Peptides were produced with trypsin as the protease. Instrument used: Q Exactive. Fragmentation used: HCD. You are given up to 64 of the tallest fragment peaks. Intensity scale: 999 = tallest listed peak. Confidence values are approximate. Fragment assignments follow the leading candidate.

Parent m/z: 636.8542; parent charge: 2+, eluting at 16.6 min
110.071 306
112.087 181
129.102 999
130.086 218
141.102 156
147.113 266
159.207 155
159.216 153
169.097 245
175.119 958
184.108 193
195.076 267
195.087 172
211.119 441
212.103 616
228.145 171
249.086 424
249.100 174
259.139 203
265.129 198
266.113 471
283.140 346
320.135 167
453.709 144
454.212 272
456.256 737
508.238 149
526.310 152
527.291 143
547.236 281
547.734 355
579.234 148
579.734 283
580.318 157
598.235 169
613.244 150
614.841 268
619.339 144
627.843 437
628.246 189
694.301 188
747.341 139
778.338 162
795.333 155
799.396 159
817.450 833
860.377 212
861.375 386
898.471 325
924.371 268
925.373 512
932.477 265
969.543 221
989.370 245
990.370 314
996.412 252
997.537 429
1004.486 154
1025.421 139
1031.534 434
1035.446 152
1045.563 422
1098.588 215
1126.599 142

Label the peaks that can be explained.
ion	m/z
y1 +R	175.12
y7	817.45
y8 +D	932.48
y9 +I	1045.56
b2 +AR	228.15
b4 +ID	456.26
b8	898.47
b9 +V	997.54
b10 +T	1098.59
y2-NH3	259.14
b2-NH3	211.12
a9	969.54
prec-H2O++	627.84
imm. R-NH3	112.09

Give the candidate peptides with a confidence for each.
ARIDQNTVVTR (0.99)